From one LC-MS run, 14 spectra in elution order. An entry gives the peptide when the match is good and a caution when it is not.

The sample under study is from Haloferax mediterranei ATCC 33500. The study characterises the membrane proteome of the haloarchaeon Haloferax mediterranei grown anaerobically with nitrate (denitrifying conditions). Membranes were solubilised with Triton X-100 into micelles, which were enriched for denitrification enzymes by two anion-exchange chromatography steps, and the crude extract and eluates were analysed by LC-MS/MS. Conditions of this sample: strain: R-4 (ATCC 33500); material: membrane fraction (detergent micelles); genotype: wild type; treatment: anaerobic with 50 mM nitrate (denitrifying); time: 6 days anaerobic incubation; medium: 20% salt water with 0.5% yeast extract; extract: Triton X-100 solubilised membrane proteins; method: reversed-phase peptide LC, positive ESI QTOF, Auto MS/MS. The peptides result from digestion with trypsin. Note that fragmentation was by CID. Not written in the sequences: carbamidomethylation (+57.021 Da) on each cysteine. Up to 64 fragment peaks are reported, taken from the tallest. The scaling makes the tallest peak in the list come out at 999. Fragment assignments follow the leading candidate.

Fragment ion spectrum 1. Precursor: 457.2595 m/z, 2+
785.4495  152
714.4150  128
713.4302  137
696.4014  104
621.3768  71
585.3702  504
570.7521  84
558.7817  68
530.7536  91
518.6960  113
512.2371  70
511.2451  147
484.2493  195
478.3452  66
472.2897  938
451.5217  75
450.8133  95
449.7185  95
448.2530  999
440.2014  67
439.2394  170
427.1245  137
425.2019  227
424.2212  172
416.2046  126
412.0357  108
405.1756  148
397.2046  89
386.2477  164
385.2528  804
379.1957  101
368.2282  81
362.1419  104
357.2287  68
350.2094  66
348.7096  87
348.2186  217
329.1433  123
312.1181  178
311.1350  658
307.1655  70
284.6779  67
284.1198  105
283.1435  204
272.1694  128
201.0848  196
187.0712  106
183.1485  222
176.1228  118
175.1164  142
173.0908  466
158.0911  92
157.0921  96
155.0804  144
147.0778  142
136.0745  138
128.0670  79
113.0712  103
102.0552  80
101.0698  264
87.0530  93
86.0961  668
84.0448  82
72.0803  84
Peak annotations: {"175.1164": "y1+ +R", "385.2528": "y3+ +PL", "472.2897": "y4+ +S", "585.3702": "y5+ +L", "714.4150": "y6+ +Q(deam)", "785.4495": "y7+ +A", "329.1433": "b3+ +QAQ(deam)", "158.0911": "y1-NH3+", "368.2282": "y3-NH3+", "284.6779": "y5-NH3++", "696.4014": "y6-H2O+", "348.7096": "y6-H2O++", "311.1350": "b3-H2O+", "312.1181": "b3-NH3+", "424.2212": "b4-H2O+", "425.2019": "b4-NH3+", "511.2451": "b5-H2O+", "512.2371": "b5-NH3+", "101.0698": "a1+", "448.2530": "p-H2O++", "173.0908": "int. AQ(deam)-CO", "201.0848": "int. AQ(deam)", "84.0448": "imm. Q-NH3", "86.0961": "imm. L/I"}
Peptide matches:
  QAQ(deam)LSPLR (prob. 65%)
  Q(deam)AQLSPLR (prob. 10%)
These differ only in where the modification sits.

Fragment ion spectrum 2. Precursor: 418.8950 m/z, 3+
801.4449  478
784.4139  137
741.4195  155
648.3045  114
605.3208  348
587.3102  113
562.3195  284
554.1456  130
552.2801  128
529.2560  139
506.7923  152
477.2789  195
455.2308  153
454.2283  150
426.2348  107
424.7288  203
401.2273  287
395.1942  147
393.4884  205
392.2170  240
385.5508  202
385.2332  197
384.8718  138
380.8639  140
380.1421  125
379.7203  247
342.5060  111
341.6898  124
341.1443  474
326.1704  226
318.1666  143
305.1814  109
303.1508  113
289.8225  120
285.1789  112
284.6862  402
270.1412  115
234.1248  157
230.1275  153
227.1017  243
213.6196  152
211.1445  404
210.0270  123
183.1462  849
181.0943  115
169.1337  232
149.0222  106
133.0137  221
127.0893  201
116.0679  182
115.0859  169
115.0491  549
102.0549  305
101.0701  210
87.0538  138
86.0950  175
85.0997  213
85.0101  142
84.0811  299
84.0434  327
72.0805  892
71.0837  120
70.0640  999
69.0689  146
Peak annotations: {"305.1814": "y3+ +TGK", "605.3208": "y5+ +EK(carb)", "801.4449": "y7+ +PV", "401.2273": "y7++", "115.0491": "b2+ +GG", "341.1443": "b4+ +EP", "454.2283": "b5+ +I", "587.3102": "y5-H2O+", "784.4139": "y7-NH3+", "392.2170": "y7-H2O++", "87.0538": "a2+", "426.2348": "a5+", "326.1704": "int. PVE", "70.0640": "imm. P", "72.0805": "imm. V", "84.0434": "imm. E-H2O", "84.0811": "imm. K-NH3", "86.0950": "imm. L/I", "102.0549": "imm. E"}
Peptide matches:
  GGEPIPVEK(carb)TGK (prob. 15%)
  GGEPIPVEKTGK(carb) (prob. 15%)
These differ only in where the modification sits.

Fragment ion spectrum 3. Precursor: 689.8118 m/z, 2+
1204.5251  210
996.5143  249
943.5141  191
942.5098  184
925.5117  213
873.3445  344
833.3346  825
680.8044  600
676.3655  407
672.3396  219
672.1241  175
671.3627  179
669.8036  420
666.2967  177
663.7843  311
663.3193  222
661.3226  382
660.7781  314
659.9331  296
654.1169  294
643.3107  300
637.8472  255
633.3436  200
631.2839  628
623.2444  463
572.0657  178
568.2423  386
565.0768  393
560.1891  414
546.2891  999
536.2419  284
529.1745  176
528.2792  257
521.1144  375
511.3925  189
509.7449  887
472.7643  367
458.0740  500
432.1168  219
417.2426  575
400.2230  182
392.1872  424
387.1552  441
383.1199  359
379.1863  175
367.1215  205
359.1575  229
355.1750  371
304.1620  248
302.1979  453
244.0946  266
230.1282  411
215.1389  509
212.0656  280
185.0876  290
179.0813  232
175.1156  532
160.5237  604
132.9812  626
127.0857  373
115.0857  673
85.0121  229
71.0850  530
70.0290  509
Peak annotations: {"175.1156": "y1+ +R", "304.1620": "y2+ +E", "417.2426": "y3+ +L", "546.2891": "y4+ +E", "661.3226": "y5+ +D", "996.5143": "y8+ +HVV", "383.1199": "b4+", "833.3346": "b8+", "1204.5251": "b11+ +ELE", "400.2230": "y3-NH3+", "528.2792": "y4-H2O+", "643.3107": "y5-H2O+", "680.8044": "p-H2O++"}
Peptide matches:
  GSTDHVVDELER plus a sodium ion in place of a proton (+21.982 Da), site not determined (prob. 90%)

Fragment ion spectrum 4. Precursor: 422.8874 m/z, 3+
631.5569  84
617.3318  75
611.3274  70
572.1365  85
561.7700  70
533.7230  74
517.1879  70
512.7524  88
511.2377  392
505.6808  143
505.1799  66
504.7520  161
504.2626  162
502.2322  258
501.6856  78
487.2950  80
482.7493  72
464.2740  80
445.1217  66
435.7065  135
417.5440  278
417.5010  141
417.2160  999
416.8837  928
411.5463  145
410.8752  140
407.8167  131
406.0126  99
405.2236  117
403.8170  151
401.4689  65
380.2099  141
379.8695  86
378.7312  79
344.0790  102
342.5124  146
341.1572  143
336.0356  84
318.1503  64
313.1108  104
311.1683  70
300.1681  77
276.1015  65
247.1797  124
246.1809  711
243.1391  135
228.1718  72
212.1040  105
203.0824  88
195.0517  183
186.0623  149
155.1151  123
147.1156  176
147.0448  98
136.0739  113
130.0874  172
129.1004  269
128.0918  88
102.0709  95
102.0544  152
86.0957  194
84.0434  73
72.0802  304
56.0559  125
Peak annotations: none made
Peptide matches: no confident match

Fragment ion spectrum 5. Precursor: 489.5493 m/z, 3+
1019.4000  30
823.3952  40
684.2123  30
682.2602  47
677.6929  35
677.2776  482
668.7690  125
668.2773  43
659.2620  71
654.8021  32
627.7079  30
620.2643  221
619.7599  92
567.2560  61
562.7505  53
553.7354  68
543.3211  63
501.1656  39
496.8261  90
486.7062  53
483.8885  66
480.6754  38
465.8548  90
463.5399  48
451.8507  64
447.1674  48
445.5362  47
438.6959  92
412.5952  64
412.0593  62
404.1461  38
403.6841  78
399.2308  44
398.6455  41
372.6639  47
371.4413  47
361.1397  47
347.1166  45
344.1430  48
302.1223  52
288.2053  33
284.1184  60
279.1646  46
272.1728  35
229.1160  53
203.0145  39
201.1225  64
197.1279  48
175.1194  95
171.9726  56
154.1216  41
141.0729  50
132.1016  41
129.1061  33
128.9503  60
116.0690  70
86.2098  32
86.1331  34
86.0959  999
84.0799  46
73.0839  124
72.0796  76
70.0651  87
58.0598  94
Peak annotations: none made
Peptide matches: unknown

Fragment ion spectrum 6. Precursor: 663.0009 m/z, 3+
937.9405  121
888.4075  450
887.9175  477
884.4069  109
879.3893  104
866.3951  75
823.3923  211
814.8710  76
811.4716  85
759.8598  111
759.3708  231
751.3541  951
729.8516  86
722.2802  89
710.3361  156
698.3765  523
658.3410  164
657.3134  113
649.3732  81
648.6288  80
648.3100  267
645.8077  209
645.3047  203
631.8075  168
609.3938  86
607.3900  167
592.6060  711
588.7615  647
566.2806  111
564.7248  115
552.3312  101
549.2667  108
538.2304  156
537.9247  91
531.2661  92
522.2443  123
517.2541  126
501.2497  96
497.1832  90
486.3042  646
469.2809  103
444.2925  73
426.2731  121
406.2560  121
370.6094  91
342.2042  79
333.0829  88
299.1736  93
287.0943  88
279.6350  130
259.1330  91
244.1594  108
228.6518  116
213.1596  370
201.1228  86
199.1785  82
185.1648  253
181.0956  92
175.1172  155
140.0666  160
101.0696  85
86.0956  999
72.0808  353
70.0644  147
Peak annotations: {"175.1172": "y1+ +R", "486.3042": "y4+ +PIT", "698.3765": "y6+ +PD", "811.4716": "y7+ +I", "759.3708": "y14++", "823.3923": "y15++ +Q", "549.2667": "y15+++", "887.9175": "y16++ +E", "213.1596": "b2+ +IV", "342.2042": "b3+ +E", "469.2809": "y4-NH3+", "185.1648": "a2+", "657.3134": "p-NH3+++", "299.1736": "int. QVA", "70.0644": "imm. P", "72.0808": "imm. V", "86.0956": "imm. L/I", "101.0696": "imm. Q"}
Peptide matches:
  IVEQVAANPTDIPDPITR with a potassium ion in place of a proton (+37.956 Da) (unlocalised) (prob. 40%)

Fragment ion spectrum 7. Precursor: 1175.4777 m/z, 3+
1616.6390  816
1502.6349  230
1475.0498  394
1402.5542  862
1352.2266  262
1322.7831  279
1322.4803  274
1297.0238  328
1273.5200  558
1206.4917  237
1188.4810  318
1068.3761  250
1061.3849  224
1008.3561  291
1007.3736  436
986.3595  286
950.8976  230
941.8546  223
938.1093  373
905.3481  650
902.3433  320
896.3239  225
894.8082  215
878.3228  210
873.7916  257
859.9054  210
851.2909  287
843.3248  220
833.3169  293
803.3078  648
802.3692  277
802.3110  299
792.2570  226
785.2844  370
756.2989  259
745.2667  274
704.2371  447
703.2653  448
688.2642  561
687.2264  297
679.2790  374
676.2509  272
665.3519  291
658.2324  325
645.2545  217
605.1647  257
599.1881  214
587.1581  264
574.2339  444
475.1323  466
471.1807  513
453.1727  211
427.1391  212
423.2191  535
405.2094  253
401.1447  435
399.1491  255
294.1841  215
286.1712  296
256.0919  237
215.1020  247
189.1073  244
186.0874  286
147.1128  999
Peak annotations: {"147.1128": "y1+ +K", "294.1841": "y2+ +F", "423.2191": "y3+ +E", "1273.5200": "y10+", "1402.5542": "y11+ +E", "1616.6390": "y13+ +DV", "950.8976": "y16++ +NAV", "605.1647": "b6+", "704.2371": "b7+ +V", "803.3078": "b8+ +V", "1322.4803": "b13+", "405.2094": "y3-H2O+", "587.1581": "b6-H2O+", "785.2844": "b8-H2O+", "475.1323": "int. EDDD"}
Peptide matches:
  DSDDN(deam)GVVDSGEMTSNNAVDVEDDDEYNVEFK (prob. 70%)
  DSDDNGVVDSGEMTSNNAVDVEDDDEYNVEFK isolated at M+1 (prob. 20%)

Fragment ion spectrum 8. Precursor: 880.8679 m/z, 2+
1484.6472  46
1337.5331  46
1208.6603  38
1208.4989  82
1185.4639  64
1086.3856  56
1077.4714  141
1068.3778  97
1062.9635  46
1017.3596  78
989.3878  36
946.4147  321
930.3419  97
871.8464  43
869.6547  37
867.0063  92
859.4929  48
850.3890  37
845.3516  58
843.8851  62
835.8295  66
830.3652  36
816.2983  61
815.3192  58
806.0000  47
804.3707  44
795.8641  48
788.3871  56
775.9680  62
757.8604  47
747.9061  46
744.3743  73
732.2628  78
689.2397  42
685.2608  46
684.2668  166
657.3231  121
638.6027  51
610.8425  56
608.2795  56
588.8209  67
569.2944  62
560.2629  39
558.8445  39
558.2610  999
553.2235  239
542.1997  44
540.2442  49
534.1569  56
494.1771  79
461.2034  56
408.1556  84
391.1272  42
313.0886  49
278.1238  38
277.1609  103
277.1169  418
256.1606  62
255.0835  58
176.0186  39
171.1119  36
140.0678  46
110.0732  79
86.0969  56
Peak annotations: {"461.2034": "y4+", "558.2610": "y5+ +P", "657.3231": "y6+ +V", "744.3743": "y7+ +S", "946.4147": "y9+ +DS", "1077.4714": "y10+ +M", "1208.4989": "y11+ +M", "1337.5331": "y12+ +E", "277.1169": "b2+ +(+26)-SY", "553.2235": "b4+ +FE", "684.2668": "b5+ +M", "815.3192": "b6+ +M", "930.3419": "b7+ +D", "1017.3596": "b8+ +S", "540.2442": "y5-H2O+", "1086.3856": "b9-H2O+", "1185.4639": "b10-H2O+", "871.8464": "p-H2O++", "408.1556": "int. FEM"}
Peptide matches:
  (+26)-SYFEMMDSSVPGDNR (prob. 85%)
Backbone bonds with an ion: 10 of 14

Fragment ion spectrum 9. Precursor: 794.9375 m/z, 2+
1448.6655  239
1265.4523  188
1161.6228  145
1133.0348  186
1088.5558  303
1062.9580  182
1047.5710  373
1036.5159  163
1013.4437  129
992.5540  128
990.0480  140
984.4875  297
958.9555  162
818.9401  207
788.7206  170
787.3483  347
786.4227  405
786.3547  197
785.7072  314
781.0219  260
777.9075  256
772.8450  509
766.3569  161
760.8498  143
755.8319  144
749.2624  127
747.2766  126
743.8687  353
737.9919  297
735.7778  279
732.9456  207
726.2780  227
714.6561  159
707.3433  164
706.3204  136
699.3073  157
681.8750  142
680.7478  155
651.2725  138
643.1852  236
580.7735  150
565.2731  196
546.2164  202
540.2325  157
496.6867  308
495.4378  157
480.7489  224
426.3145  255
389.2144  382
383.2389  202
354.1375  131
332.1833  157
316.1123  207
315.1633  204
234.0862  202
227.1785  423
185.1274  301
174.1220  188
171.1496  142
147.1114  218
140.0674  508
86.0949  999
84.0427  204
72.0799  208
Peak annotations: {"147.1114": "y1+ +K", "389.2144": "y4+ +GGQ", "1047.5710": "y10+", "1161.6228": "y11+ +N", "315.1633": "b3+ +LNS", "786.4227": "p-NH3++", "84.0427": "imm. Q-NH3", "86.0949": "imm. L/I"}
Peptide matches:
  LNSLNPELAILGGQK with a sodium ion in place of a proton (+21.982 Da); the site is not settled (prob. 40%)

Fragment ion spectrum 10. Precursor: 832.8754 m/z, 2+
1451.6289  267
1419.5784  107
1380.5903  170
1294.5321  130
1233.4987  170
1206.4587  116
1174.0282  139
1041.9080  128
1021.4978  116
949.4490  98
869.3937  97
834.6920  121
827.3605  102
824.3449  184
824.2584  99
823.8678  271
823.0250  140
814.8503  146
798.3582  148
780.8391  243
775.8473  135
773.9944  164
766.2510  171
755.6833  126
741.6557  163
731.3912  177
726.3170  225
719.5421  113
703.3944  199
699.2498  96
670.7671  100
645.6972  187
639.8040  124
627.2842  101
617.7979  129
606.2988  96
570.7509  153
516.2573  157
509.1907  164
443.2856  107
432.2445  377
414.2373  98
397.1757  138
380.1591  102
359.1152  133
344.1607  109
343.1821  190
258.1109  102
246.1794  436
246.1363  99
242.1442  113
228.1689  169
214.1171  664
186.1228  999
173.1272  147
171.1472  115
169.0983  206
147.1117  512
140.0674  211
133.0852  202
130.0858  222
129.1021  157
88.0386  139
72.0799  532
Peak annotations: {"147.1117": "y1+ +K", "246.1794": "y2+ +V", "432.2445": "y4+ +GE", "731.3912": "y7+ +ALD", "1380.5903": "y12+", "1451.6289": "y13+ +A", "726.3170": "y13++", "775.8473": "y14++ +V", "214.1171": "b2+ +NV", "1233.4987": "b11+", "1419.5784": "b13+ +GE", "129.1021": "y1-H2O+", "130.0858": "y1-NH3+", "228.1689": "y2-H2O+", "414.2373": "y4-H2O+", "186.1228": "a2+", "823.8678": "p-H2O++", "72.0799": "imm. V", "88.0386": "imm. D"}
Peptide matches:
  NVASDFYDALDGEVK with a sodium ion in place of a proton (+21.982 Da); the site is not settled (prob. 90%)

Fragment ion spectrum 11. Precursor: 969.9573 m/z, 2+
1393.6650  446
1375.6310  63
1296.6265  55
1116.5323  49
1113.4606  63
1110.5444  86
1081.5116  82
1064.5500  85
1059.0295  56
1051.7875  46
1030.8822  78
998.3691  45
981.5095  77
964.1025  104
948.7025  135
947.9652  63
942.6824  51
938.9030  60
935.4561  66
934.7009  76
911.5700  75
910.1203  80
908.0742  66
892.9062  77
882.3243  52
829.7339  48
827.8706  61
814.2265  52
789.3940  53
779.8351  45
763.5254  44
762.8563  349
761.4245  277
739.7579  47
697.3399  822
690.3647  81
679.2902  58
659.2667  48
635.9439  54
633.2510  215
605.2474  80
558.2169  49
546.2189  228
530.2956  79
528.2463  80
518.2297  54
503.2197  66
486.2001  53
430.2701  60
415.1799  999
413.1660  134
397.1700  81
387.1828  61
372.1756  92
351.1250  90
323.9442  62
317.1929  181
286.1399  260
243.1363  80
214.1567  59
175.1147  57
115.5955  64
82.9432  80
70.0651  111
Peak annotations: {"175.1147": "y1+ +R", "317.1929": "y3+ +AA", "430.2701": "y4+ +L", "761.4245": "y7+ +PAY", "981.5095": "y9+ +GY", "1110.5444": "y10+ +E", "1296.6265": "y12+ +GE", "1393.6650": "y13+ +P", "697.3399": "y13++", "762.8563": "y14++ +M", "286.1399": "b2+ +(carb)-LE", "415.1799": "b3+ +E", "546.2189": "b4+ +M", "1375.6310": "y13-H2O+", "397.1700": "b3-H2O+", "387.1828": "a3+", "413.1660": "int. PGEE", "633.2510": "int. PGEEGY", "70.0651": "imm. P"}
Peptide matches:
  (carb)-LEEMPGEEGYPAYLAAR (prob. 80%)

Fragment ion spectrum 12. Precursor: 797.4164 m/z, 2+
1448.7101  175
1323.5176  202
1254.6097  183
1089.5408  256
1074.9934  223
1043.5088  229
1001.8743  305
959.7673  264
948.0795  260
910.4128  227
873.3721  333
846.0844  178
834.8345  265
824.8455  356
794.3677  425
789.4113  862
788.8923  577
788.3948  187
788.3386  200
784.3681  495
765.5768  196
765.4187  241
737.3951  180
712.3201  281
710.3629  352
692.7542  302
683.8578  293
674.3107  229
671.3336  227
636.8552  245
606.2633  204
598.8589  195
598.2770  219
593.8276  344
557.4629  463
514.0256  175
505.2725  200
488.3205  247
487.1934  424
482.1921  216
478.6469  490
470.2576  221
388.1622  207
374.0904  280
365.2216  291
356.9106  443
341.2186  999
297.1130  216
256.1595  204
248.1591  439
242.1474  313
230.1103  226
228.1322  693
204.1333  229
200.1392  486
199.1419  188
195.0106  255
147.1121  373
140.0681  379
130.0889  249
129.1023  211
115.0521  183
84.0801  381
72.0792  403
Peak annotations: {"147.1121": "y1+ +K", "248.1591": "y2+ +T", "505.2725": "y4+ +AW", "683.8578": "y12++", "228.1322": "b2+ +NI", "341.2186": "b3+ +L", "470.2576": "b4+ +E", "1089.5408": "b10+", "129.1023": "y1-H2O+", "200.1392": "a2+", "788.3948": "p-H2O++", "788.8923": "p-NH3++", "242.1474": "int. LAG", "84.0801": "imm. K-NH3"}
Peptide matches:
  NILELAGIQDAWTK with a sodium ion in place of a proton (+21.982 Da) (unlocalised) (prob. 40%)

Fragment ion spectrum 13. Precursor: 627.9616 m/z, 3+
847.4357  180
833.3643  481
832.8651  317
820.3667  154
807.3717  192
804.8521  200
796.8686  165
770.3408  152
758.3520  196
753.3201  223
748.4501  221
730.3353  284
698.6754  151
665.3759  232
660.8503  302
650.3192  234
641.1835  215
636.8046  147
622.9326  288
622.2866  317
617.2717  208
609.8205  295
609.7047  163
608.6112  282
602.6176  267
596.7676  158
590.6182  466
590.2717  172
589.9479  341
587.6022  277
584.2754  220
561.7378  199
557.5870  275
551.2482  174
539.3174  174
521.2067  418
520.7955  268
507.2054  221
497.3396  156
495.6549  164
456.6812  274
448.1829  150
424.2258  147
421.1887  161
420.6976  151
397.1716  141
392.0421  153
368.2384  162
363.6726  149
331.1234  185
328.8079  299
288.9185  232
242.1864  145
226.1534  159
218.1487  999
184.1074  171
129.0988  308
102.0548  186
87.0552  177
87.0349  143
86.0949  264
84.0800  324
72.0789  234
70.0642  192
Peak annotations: none made
Peptide matches: none found

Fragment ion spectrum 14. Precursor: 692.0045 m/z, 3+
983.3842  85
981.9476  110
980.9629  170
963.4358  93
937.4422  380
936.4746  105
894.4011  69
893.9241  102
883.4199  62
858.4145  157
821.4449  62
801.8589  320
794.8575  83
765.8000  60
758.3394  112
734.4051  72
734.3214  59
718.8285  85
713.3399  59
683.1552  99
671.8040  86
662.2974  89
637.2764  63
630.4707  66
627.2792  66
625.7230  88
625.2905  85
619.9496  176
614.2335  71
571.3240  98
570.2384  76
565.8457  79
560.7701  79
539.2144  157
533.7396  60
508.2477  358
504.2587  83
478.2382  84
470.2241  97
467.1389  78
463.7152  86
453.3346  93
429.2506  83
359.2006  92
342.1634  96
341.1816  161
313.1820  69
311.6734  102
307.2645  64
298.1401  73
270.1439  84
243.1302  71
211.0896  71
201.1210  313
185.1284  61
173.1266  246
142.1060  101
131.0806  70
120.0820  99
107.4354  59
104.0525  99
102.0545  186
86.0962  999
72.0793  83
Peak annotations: {"508.2477": "y4+", "734.4051": "y6+ +LI", "821.4449": "y7+ +S", "936.4746": "y8+ +D", "504.2587": "y9++ +A", "758.3394": "y13++", "801.8589": "y14++ +S", "858.4145": "y15++ +L", "893.9241": "y16++ +A", "937.4422": "y17++ +S", "625.2905": "y17+++", "980.9629": "y18++ +S", "201.1210": "b2+ +LS", "359.2006": "y6-NH3++", "270.1439": "b3-H2O+", "341.1816": "b4-H2O+", "173.1266": "a2+", "185.1284": "int. AL", "243.1302": "int. LE", "86.0962": "imm. L/I", "102.0545": "imm. E", "120.0820": "imm. F"}
Peptide matches:
  LSSALSDLEEADSLIGFER with a sodium ion in place of a proton (+21.982 Da); the site is not settled (prob. 90%)